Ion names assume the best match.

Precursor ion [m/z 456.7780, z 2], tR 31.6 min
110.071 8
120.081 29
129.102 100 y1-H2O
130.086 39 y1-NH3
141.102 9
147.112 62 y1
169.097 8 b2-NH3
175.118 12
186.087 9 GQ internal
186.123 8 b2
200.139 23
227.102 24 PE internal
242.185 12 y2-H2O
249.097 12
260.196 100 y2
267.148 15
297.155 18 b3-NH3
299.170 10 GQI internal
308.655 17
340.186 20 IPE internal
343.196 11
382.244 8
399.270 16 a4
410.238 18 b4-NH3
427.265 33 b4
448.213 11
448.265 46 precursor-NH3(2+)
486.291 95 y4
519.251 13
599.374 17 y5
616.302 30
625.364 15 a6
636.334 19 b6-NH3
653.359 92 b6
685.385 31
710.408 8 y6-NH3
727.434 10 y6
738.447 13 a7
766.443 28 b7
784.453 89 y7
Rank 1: KGQIPEIK
Assignment confidence: 0.99
PTMs: none; Monoisotopic mass: 911.5440 Da; Error: -2.8 ppm; Matched intensity: 80%; Observed mass: 911.541 Da; Residues whose order the peaks leave open: P5-E6

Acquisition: Sample source (organism): Homo sapiens. Ions fragmented via HCD.